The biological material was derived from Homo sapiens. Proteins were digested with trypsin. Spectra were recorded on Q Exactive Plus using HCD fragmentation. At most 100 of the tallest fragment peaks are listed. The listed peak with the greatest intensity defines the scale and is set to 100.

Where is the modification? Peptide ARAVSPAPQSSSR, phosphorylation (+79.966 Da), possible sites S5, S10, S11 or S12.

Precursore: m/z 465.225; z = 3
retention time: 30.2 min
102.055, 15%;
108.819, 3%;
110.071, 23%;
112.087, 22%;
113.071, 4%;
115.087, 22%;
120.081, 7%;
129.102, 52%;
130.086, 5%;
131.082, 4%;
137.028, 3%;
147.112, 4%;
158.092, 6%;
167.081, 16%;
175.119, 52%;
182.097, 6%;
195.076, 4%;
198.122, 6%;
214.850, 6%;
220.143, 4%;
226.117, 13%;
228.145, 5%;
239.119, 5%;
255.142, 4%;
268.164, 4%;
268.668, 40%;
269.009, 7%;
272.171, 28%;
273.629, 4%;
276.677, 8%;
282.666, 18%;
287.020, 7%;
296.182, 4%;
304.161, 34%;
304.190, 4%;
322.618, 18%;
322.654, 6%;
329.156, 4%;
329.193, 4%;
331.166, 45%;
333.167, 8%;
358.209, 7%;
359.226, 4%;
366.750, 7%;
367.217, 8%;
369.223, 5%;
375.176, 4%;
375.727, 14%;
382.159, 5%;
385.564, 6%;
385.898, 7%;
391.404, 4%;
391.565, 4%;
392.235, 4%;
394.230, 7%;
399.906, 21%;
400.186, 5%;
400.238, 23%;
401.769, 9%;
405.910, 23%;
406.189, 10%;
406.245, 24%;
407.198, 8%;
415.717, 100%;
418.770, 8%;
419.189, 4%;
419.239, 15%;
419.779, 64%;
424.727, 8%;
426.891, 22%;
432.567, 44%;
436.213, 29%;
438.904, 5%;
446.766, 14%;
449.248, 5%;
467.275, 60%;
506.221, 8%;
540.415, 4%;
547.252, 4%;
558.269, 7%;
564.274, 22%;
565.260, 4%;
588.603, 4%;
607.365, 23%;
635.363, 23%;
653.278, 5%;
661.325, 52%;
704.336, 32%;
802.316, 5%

The modification is on S5: ARAVS[+79.9663]PAPQSSSR. The ions y4 at 436.213, y5 at 564.274 and y6 at 661.325 fit S5 and not S10. S5 accounts for y4 at 436.213, y5 at 564.274 and y6 at 661.325, which S11 cannot do. Checked against y4 at 436.213, y5 at 564.274 and y6 at 661.325: S5 fits, no fit for S12.

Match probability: 0.99
Annotation: 112.087 is imm. R-NH3 | 158.092 is y1-NH3 | 175.119 is y1 | 228.145 is b2 | 282.666 is b6-H3PO4++ | 331.166 is y6++ | 419.189 is y4-NH3 | 432.567 is p-H3PO4+++ | 436.213 is y4 | 467.275 is b5-H3PO4 | 547.252 is y5-NH3 | 564.274 is y5 | 635.363 is b7-H3PO4 | 661.325 is y6